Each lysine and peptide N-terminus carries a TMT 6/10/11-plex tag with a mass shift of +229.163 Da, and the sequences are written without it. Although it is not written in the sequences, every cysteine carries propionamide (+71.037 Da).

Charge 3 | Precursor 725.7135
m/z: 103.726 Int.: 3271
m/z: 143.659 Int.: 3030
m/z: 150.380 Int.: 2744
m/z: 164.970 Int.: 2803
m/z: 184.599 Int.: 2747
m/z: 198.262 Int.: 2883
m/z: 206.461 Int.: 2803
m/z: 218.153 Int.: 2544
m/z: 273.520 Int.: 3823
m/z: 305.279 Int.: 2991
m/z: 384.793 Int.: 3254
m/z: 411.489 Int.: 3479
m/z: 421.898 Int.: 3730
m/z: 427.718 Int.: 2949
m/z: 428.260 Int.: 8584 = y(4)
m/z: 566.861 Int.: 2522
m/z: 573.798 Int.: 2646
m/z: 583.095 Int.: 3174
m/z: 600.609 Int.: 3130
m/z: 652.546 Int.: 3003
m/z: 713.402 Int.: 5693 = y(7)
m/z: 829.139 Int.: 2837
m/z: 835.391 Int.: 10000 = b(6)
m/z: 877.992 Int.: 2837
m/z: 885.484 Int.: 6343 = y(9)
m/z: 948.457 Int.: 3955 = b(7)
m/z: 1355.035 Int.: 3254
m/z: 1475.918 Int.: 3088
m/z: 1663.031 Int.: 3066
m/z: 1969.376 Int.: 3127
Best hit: ACGDSTLTQITAGLDPVGR, very likely, 90%
Modifications: only the fixed ones
Elemental formula: C88[13C]4H156N25[15N]O32S
Precursor error: -0.8 ppm
Intensity explained: 31%
Cleavages seen: 5 of 18
Protein: Guanine nucleotide-binding protein G(I)/G(S)/G(T) subunit beta-2 (Gnb2, P62880)
Protein positions: 24-42
Protein's organism: Mus musculus
Order taken from the database: A1-T6, T8-I10, T11-A12, G13-D15, P16-R19

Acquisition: Organism: Mus musculus. Proteins were cut into peptides with trypsin. Instrument used: LTQ Orbitrap Velos. The peak lists were processed by MaxQuant, which moves fragments of known charge to their 1+ m/z.